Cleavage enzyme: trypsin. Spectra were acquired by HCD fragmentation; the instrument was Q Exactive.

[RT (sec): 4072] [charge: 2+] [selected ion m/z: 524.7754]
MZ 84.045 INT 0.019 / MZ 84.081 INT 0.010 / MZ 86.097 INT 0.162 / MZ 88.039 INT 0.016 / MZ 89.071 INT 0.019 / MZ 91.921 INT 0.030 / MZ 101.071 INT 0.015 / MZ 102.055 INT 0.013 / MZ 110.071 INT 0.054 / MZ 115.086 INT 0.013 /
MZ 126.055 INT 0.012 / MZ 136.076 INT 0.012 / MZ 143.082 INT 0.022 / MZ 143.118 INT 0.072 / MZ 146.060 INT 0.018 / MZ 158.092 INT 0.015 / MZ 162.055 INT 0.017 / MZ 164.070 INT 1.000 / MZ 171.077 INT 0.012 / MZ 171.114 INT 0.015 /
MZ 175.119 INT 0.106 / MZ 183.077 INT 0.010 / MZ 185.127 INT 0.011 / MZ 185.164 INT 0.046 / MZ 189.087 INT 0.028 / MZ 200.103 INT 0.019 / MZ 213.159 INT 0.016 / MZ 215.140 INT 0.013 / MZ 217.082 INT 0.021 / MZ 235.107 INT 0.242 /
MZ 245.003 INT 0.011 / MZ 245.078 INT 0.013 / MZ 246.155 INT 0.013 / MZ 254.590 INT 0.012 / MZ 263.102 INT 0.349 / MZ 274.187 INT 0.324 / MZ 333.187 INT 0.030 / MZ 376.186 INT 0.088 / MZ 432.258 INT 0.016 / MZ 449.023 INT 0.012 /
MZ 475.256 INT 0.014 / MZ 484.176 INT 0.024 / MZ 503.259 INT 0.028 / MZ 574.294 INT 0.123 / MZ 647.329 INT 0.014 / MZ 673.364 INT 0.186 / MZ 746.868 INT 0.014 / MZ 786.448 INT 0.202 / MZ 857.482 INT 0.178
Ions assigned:
mz,ion
86.097,Imm-L/I
88.039,Imm-D
136.076,Imm-Y
143.118,int. VA-CO
158.092,y1-NH3
164.070,a1
171.114,int. VA
175.119,y1
185.127,int. AI
185.164,int. IV-CO
213.159,int. IV
235.107,a2
263.102,b2
274.187,y2
376.186,b3
475.256,b4
503.259,y4
574.294,y5
673.364,y6
786.448,y7
857.482,y8
Call: [Formyl]-YAIVANDVR
Confidence in the match: 85%
Monoisotopic mass: 1047.5349 Da | Precursor mass error: +1.3 ppm | Explained intensity: 86% | Backbone bonds with an ion: 7 of 8 | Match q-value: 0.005